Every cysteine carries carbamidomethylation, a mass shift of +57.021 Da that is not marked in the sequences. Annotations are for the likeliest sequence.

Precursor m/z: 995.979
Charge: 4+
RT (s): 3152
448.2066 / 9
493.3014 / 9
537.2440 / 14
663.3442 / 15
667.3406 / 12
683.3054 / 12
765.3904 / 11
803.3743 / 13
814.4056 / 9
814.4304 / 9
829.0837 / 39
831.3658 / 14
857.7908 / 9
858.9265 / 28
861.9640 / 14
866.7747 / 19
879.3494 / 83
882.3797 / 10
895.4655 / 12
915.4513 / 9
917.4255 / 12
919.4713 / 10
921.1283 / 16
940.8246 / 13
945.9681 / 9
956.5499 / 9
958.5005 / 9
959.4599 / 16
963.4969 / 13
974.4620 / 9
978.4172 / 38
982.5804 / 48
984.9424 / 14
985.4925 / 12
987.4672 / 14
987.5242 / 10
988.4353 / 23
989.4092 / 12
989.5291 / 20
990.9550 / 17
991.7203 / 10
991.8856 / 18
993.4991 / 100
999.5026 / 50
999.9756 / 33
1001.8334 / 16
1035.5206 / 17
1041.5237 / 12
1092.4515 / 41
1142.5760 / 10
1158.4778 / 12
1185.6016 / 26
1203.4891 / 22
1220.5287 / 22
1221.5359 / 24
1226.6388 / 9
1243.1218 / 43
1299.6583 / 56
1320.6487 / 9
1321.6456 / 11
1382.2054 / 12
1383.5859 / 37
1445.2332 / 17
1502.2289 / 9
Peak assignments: 879.3494 [y(7)]; 1299.6583 [b(23)++]; 1243.1218 [b(22)++]; 1092.4515 [y(9)]; 829.0837 [b(22)+++]; 978.4172 [y(8)]; 1383.5859 [y(12)]; 1185.6016 [b(21)++]; 1221.5359 [y(11) isotope]; 1203.4891 [y(11)-NH3]; 1220.5287 [y(11)]; 866.7747 [b(23)+++]; 1445.2332 [b(26)++]; 1001.8334 [b(27)+++]; 921.1283 [b(24)+++]; 861.9640 [b(15)++]; 991.7203 [precursor-NH3++++]; 919.4713 [b(16)++]; 1502.2289 [b(27)++]
Likeliest peptide: MFYVQTHLGHILKPGDQALGYDIYGANVNDNEMEK
Confidence: 90%
Calculated mass: 3979.8873 Da; Share of listed intensity explained: 42%; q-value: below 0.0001; Residues whose order the peaks leave open: M1-G15, Q17-Y21, G25-A26, N29-K35

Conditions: The material is from Arabidopsis thaliana. Sample details: extract: IgG bead affinity purification, in-gel tryptic digest. Digestion enzyme: trypsin. The experiment used maXis as its mass spectrometer.